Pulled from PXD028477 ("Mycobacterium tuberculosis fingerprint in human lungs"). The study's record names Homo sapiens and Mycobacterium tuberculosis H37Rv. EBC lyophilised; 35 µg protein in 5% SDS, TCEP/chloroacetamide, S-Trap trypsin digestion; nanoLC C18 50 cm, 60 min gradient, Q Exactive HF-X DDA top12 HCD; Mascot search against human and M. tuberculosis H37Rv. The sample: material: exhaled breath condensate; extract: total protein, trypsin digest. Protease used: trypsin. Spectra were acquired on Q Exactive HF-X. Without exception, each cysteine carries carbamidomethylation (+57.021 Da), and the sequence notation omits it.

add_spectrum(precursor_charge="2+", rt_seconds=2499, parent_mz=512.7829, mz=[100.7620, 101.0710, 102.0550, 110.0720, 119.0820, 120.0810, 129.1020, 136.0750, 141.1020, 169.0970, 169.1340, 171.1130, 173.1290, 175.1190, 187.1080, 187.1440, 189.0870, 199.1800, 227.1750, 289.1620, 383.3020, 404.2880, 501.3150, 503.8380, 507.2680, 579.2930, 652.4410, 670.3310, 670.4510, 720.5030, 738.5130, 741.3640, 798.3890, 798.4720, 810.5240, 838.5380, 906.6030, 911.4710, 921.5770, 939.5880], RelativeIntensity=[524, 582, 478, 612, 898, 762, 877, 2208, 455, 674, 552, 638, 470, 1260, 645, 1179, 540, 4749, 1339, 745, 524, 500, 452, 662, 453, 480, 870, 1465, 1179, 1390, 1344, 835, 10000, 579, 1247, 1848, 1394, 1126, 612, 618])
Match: LLGAYQFGR (confidence 0.99)
Elemental formula: C48H73N13O12
Calculated mass: 1023.5502 Da
Mass error: +1.1 ppm
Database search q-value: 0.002
Measured neutral mass: 1023.551 Da
Residues the ladder does not order: Q6-G8
Ions assigned: {"101.0710": "imm(Q)", "120.0810": "imm(F)", "136.0750": "imm(Y)", "171.1130": "int. LG", "175.1190": "y1", "199.1800": "a2", "227.1750": "b2", "507.2680": "y4", "670.3310": "y5", "741.3640": "y6", "798.3890": "y7", "911.4710": "y8"}